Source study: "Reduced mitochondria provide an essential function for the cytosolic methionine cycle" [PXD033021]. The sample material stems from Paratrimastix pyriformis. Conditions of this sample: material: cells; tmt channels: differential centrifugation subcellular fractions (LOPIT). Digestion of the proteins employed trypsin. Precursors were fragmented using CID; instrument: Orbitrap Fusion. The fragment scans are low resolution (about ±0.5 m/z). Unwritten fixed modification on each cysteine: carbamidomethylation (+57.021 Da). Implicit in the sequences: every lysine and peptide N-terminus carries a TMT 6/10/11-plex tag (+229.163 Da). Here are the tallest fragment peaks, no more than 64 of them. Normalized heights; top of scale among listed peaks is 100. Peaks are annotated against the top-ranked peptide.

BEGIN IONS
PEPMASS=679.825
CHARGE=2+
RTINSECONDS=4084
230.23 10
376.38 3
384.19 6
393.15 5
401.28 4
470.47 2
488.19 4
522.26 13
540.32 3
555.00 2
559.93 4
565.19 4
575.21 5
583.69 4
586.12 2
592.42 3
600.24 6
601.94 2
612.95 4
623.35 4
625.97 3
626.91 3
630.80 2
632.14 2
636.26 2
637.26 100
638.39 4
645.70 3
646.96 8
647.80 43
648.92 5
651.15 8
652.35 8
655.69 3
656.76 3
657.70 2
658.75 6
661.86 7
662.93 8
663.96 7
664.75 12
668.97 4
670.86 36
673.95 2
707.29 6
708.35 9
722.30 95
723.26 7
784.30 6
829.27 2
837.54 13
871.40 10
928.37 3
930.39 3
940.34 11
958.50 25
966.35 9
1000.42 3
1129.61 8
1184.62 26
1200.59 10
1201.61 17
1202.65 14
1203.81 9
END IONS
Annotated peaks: 637.26 b3+ | 722.30 y6+ | 670.86 p-H2O++ | 1184.62 b8+ | 958.50 b6+ | 522.26 b2+ | 837.54 y7+ | 940.34 b6-H2O+ | 871.40 b5+ | 966.35 y8+ | 723.26 y6+ isotope | 384.19 y3-NH3+ | 784.30 b4+ | 575.21 y5+ | 393.15 b1+ | 638.39 b3+ isotope | 488.19 y4+ | 401.28 y3+ | 930.39 a6+
Possible peptides:
* YEDFSSPER, probability 99%
Modifications: only the fixed ones
Chemical formula: C57[13C]4H88N13[15N]O21
Backbone bonds with an ion: 7 of 8
Protein: 5-formyltetrahydrofolate cyclo-ligase (PAPYR_665, A0ABQ8UY11)
Position in protein: 101-109
Protein's organism: Paratrimastix pyriformis